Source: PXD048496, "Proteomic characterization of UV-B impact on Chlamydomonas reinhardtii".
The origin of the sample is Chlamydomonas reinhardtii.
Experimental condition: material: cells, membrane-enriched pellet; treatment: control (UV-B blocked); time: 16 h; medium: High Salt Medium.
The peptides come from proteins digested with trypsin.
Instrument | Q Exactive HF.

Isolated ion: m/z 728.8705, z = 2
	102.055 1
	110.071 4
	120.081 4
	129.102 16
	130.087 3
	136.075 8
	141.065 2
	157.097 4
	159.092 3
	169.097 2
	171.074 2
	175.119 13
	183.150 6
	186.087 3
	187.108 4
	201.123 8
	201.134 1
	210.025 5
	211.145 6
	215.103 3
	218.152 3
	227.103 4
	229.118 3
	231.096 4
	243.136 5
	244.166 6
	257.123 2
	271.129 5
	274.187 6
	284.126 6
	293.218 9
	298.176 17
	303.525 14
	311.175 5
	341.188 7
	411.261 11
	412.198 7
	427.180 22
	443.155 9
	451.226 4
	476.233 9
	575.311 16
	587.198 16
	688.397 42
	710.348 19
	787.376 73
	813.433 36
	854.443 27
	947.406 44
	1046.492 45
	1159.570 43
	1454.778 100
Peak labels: 476.233 (y4) | 575.311 (y5) | 787.376 (y7) | 947.406 (y8) | 1046.492 (y9) | 1159.570 (y10) | 298.176 (b3) | 411.261 (b4) | 129.102 (y1-H2O) | 130.087 (y1-NH3) | 157.097 (a2) | 427.180 (int. PDVD)
Possible peptides:
  SPIIVC(cam)PDVDVDK | 99%
Mods: carbamidomethylation on C6
Chemical formula: C63H105N15O22S
Theoretical neutral mass: 1455.7279 Da
Mass error: -1.0 ppm
Share of listed intensity explained: 42%
Backbone bonds with an ion: 6 of 12
From protein: Aldehyde dehydrogenase domain-containing protein (CHLRE_12g500150v5, A0A2K3D399)
Protein's organism: Chlamydomonas reinhardtii
Residues whose order the peaks leave open: S1-I3, P7-D8, D10-K13